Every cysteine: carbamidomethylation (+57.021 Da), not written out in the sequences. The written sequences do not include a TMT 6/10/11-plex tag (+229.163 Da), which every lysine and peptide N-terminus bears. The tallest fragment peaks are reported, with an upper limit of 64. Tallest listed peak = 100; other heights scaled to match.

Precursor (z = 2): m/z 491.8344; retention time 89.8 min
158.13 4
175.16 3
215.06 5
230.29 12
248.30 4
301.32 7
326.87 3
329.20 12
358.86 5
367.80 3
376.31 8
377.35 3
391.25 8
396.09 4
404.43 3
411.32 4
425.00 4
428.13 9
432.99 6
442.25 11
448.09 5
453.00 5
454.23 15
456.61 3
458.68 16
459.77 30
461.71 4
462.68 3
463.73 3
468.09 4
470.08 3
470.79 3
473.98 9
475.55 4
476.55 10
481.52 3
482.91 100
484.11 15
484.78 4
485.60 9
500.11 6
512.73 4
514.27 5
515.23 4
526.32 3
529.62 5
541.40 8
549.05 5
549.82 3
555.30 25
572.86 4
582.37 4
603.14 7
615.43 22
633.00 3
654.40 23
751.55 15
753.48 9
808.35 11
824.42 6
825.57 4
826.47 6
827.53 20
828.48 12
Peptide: VVLPLGR, probability 95%
Elemental formula: C43[13C]4H84N11[15N]O10
Error: +0.5 ppm
Explained intensity: 37%
Cleavages seen: 5 of 6
Protein match: Class II RPD3 type histone deacetylase protein (PAPYR_6108, A0ABQ8UH84)
Organism: Paratrimastix pyriformis
Neutral mass: 981.654 Da
Annotation:
y1	175.16
y4	442.25
y5	555.30
y6	654.40
b1	329.20
b2	428.13
b3	541.40
b5	751.55
y1-NH3	158.13
y2-NH3	215.06
prec-H2O^2+	482.91

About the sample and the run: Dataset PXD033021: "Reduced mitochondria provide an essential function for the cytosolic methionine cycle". Sample species: Paratrimastix pyriformis. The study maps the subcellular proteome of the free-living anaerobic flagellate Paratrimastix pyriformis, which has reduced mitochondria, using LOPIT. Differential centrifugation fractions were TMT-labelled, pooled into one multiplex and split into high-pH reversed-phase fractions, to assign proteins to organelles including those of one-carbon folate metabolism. Sample conditions: material: cells; tmt channels: differential centrifugation subcellular fractions (LOPIT). The digest was prepared with trypsin. Peptides were fragmented with CID and the spectra were recorded on Orbitrap Fusion. Fragment masses are of low resolution, good to about 0.5 m/z.